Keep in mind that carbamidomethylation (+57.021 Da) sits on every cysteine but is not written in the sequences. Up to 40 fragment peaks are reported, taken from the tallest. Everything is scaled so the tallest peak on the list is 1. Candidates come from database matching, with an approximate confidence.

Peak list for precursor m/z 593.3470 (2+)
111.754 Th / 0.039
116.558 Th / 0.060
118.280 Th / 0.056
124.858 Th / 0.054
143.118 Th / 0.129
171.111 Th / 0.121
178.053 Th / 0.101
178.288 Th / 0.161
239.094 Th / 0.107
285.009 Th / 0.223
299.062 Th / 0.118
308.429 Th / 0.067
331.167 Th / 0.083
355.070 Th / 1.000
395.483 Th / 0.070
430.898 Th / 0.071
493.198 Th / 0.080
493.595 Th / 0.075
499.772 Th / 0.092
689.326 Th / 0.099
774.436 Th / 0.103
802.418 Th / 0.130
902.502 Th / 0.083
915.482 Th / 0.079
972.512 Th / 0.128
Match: GILQLQGDITK [0.90]
Modifications: none; Chemical formula: C52H92N14O17; Calculated monoisotopic mass: 1184.6765 Da; Bond coverage: 3 of 10; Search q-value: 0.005; Protein match: tRNA (cytidine(32)-2'-O)-methyltransferase (Trm7-32, Q9VEP1); Measured neutral mass: 1184.679 Da
Marked peaks:
m/z 143.118: a2+
m/z 171.111: b2+
m/z 499.772: y9-NH3++
m/z 774.436: y7+
m/z 902.502: y8+

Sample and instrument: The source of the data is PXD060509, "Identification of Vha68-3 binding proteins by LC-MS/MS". In terms of species, the sample is from Drosophila melanogaster. The sample: strain: S2 cell line; material: cells; extract: anti-HA immunoprecipitate, in-gel digest. Peptides were generated by digestion with trypsin. Measurements were performed with Orbitrap Fusion Lumos as the instrument. Fragment peaks have been charge-reduced to 1+ wherever their charge could be determined.